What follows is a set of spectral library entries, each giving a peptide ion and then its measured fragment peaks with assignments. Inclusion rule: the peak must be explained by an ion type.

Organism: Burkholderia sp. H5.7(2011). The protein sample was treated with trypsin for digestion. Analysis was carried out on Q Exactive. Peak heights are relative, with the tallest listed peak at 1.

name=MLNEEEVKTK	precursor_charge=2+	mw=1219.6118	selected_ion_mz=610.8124
mz: 86.097 height: 0.15 id: imm(L/I)
mz: 87.056 height: 0.06 id: imm(N)
mz: 102.055 height: 0.04 id: imm(E)
mz: 104.053 height: 0.30 id: imm(M)
mz: 129.103 height: 0.35 id: y1-18
mz: 130.087 height: 0.05 id: y1-17
mz: 147.113 height: 0.12 id: y1
mz: 217.137 height: 1.00 id: a2
mz: 228.135 height: 0.05 id: internal LN
mz: 230.150 height: 0.04 id: y2-18
mz: 244.093 height: 0.08 id: internal NE
mz: 245.132 height: 0.22 id: b2
mz: 248.161 height: 0.12 id: y2
mz: 358.246 height: 0.05 id: y3-18
mz: 359.175 height: 0.08 id: b3
mz: 373.137 height: 0.04 id: internal NEE
mz: 376.256 height: 0.13 id: y3
mz: 475.325 height: 0.10 id: y4
mz: 488.750 height: 0.10 id: y8^2+
mz: 502.177 height: 0.09 id: internal NEEE
mz: 536.782 height: 0.04 id: y9-17^2+
mz: 545.292 height: 0.09 id: y9^2+
mz: 604.367 height: 0.10 id: y5
mz: 715.397 height: 0.03 id: y6-18
mz: 733.410 height: 0.16 id: y6
mz: 844.439 height: 0.04 id: y7-18
mz: 862.456 height: 0.18 id: y7
mz: 958.479 height: 0.05 id: y8-18
mz: 959.469 height: 0.12 id: y8-17
mz: 976.495 height: 0.52 id: y8
mz: 1089.582 height: 0.10 id: y9
$$$$
Chance of being right: 99%

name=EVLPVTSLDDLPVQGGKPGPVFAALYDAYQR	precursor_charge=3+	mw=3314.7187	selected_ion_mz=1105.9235
mz: 229.119 height: 0.57 id: b2
mz: 298.175 height: 0.22 id: internal PVT
mz: 324.190 height: 0.04 id: b3-18
mz: 325.188 height: 0.06 id: internal PVQ
mz: 342.202 height: 0.20 id: b3
mz: 385.209 height: 0.04 id: internal PVTS
mz: 498.292 height: 0.04 id: internal PVTSL
mz: 537.282 height: 0.28 id: y4
mz: 567.327 height: 0.27 id: internal PVQGGK
mz: 613.321 height: 0.14 id: internal PVTSLD
mz: 784.398 height: 0.16 id: y14^2+
mz: 815.370 height: 0.13 id: y6
mz: 905.478 height: 0.18 id: y17^2+
mz: 928.460 height: 0.10 id: y7
mz: 960.984 height: 0.04 id: y18-17^2+
mz: 969.487 height: 0.06 id: y18^2+
mz: 992.190 height: 0.28 id: y28^3+
mz: 999.483 height: 0.09 id: y8
mz: 1029.880 height: 0.05 id: y29^3+
mz: 1030.207 height: 0.15 id: y29^3+ isotope
mz: 1067.560 height: 1.00 id: y20^2+
mz: 1070.536 height: 0.09 id: y9
mz: 1124.114 height: 0.28 id: y21^2+
mz: 1181.623 height: 0.18 id: y22^2+
mz: 1217.580 height: 0.10 id: y10
mz: 1239.138 height: 0.33 id: y23^2+
mz: 1295.649 height: 0.14 id: y24^2+
mz: 1339.182 height: 0.25 id: y25^2+
mz: 1380.684 height: 0.04 id: y26-18^2+
mz: 1389.719 height: 0.41 id: y26^2+
mz: 1439.217 height: 0.11 id: y27^2+
mz: 1479.242 height: 0.05 id: y28-17^2+
mz: 1487.760 height: 0.49 id: y28^2+
mz: 1567.797 height: 0.60 id: y14
$$$$
Chance of being right: 99%

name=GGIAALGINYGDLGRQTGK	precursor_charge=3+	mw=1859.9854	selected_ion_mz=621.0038
mz: 129.103 height: 0.72 id: y1-18
mz: 130.087 height: 0.14 id: y1-17
mz: 136.076 height: 0.50 id: imm(Y)
mz: 143.118 height: 0.44 id: internal GI-28
mz: 147.113 height: 0.28 id: y1
mz: 157.134 height: 0.27 id: internal IA-28
mz: 171.113 height: 0.25 id: internal GI
mz: 185.129 height: 0.22 id: internal IA
mz: 200.140 height: 0.16 id: a3
mz: 204.135 height: 0.13 id: y2
mz: 228.135 height: 0.77 id: b3
mz: 242.150 height: 0.25 id: internal GIA
mz: 271.177 height: 0.20 id: a4
mz: 285.156 height: 0.26 id: internal GIN
mz: 299.172 height: 0.35 id: b4
mz: 313.188 height: 0.17 id: internal GIAA
mz: 342.215 height: 0.41 id: a5
mz: 370.208 height: 0.35 id: b5
mz: 547.785 height: 0.29 id: y10^2+
mz: 604.806 height: 0.48 id: y11^2+
mz: 646.366 height: 0.21 id: y6
mz: 661.353 height: 0.18 id: y12^2+
mz: 681.350 height: 0.14 id: y13-17^2+
mz: 689.858 height: 1.00 id: y13^2+
mz: 746.402 height: 0.58 id: y14^2+
mz: 759.452 height: 0.52 id: y7
mz: 781.922 height: 0.34 id: y15^2+
mz: 782.424 height: 0.37 id: y15^2+ isotope
mz: 817.441 height: 0.44 id: y16^2+
mz: 874.473 height: 0.16 id: y8
mz: 931.498 height: 0.75 id: y9
mz: 1094.562 height: 0.49 id: y10
mz: 1191.577 height: 0.12 id: y11-17
mz: 1208.606 height: 0.46 id: y11
$$$$
Chance of being right: 99%

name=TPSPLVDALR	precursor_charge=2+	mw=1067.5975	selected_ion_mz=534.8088
mz: 74.061 height: 0.03 id: a1
mz: 86.097 height: 0.41 id: imm(L/I)
mz: 88.040 height: 0.01 id: imm(D)
mz: 157.134 height: 0.03 id: internal AL-28
mz: 171.114 height: 0.02 id: a2
mz: 175.119 height: 0.14 id: y1
mz: 183.150 height: 0.25 id: internal PL-28
mz: 185.130 height: 0.01 id: internal AL
mz: 187.108 height: 0.85 id: internal VD-28
mz: 211.144 height: 0.13 id: internal PL
mz: 215.103 height: 0.74 id: internal VD
mz: 258.145 height: 0.04 id: a3
mz: 271.178 height: 0.02 id: y2-17
mz: 286.141 height: 0.11 id: b3
mz: 288.205 height: 0.02 id: y2
mz: 392.240 height: 0.59 id: y7^2+
mz: 496.276 height: 0.02 id: b5
mz: 573.336 height: 0.55 id: y5
mz: 686.421 height: 0.36 id: y6
mz: 766.450 height: 0.02 id: y7-17
mz: 783.473 height: 1.00 id: y7
$$$$
Chance of being right: 99%